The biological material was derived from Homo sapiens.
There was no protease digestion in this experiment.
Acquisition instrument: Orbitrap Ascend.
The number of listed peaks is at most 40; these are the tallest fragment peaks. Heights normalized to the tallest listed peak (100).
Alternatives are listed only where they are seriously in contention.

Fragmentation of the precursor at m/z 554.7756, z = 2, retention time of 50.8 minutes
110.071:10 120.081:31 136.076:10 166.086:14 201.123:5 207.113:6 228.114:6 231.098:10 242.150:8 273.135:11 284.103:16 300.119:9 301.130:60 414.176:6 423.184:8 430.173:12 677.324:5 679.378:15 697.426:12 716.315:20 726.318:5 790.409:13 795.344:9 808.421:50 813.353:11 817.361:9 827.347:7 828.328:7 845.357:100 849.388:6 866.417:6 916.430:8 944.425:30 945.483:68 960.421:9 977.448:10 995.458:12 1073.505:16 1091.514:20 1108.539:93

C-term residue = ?
Leucine or isoleucine [L/I].

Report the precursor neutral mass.
With 1.00728 as the proton mass, (m/z − 1.00728) × 2 = 1107.537 Da.

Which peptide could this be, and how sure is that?
YHEGKSFQL (prob. 99%)

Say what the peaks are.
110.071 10 Imm-H
120.081 31 Imm-F
136.076 10 Imm-Y
166.086 14 none
201.123 5 none
207.113 6 none
228.114 6 none
231.098 10 none
242.150 8 y2-H2O
273.135 11 a2
284.103 16 none
300.119 9 none
301.130 60 b2
414.176 6 none
423.184 8 none
430.173 12 b3
677.324 5 none
679.378 15 y6
697.426 12 none
716.315 20 none
726.318 5 none
790.409 13 y7-H2O
795.344 9 none
808.421 50 y7
813.353 11 none
817.361 9 none
827.347 7 none
828.328 7 none
845.357 100 none
849.388 6 b7
866.417 6 none
916.430 8 none
944.425 30 none
945.483 68 y8
960.421 9 b8-NH3
977.448 10 b8
995.458 12 none
1073.505 16 none
1091.514 20 none
1108.539 93 parent

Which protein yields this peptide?
Ras association domain-containing protein 4 (RASSF4, Q9H2L5), residues 34 to 42.

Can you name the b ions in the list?
b2, b3, b7 and b8.

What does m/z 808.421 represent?
Peak at m/z 808.421, assigned y7: the last 7 residues (EGKSFQL), charge 1+.